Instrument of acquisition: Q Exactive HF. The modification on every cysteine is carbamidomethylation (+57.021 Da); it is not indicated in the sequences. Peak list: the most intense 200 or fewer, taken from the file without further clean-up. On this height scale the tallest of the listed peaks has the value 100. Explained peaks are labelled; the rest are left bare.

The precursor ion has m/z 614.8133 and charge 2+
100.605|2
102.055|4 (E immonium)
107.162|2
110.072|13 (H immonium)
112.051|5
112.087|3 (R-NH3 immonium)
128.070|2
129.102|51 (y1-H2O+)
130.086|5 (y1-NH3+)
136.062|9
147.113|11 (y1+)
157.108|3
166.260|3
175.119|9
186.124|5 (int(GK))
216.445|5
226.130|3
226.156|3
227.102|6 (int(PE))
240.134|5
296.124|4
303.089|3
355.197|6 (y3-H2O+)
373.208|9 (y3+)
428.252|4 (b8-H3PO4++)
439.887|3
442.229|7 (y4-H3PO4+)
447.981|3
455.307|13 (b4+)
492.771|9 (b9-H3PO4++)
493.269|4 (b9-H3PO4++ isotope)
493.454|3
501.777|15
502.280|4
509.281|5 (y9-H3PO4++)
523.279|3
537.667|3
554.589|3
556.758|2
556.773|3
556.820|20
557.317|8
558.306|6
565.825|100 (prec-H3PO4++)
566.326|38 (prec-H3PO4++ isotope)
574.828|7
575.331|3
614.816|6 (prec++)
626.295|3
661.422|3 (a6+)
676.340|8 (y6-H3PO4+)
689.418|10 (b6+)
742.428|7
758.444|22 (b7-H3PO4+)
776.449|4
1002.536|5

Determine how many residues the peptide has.
10 residues in total.

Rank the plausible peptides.
- LGKRPHS(+79.97)PEK | 0.99

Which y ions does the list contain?
y1 and y3.

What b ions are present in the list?
b4 and b6.

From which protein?
Nuclear cap-binding protein subunit 3 (NCBP3, Q53F19), residues 494 to 503.